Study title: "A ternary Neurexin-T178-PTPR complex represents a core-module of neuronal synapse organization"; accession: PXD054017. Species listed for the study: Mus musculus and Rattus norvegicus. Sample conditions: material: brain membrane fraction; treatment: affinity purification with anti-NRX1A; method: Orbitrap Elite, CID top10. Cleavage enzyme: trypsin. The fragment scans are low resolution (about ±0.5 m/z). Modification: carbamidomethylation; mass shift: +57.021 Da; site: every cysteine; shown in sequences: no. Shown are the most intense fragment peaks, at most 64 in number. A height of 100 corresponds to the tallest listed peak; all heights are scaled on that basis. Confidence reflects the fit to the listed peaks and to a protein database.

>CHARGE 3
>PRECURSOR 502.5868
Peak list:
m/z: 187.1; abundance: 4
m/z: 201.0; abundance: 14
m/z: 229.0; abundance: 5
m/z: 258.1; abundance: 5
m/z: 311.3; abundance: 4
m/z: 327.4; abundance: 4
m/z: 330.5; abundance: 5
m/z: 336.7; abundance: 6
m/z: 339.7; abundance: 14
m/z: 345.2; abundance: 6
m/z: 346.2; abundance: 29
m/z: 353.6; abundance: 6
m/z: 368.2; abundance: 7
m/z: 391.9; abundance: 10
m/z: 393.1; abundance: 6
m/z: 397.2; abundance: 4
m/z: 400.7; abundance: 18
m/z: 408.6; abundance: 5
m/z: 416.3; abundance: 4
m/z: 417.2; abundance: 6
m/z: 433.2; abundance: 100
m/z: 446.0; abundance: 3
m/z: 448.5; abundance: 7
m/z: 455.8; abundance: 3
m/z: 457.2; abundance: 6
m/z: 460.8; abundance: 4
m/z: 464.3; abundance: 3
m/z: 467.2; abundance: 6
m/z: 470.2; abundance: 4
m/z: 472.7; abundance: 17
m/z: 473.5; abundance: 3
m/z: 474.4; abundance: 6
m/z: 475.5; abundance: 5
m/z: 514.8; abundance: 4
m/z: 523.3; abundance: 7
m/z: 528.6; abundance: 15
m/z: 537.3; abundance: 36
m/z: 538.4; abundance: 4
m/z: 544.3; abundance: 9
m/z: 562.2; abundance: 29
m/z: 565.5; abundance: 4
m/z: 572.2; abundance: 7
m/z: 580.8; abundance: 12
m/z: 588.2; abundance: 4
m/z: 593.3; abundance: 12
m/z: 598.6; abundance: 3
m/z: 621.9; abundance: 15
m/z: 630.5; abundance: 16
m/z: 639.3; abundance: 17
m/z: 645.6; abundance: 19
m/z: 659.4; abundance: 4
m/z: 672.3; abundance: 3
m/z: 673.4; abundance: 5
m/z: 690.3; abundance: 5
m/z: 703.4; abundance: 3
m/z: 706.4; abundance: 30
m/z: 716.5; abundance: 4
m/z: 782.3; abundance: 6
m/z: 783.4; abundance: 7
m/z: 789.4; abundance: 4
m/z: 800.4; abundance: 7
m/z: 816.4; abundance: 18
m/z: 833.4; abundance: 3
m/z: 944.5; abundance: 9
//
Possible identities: unidentified
Measured neutral mass: 1504.739 Da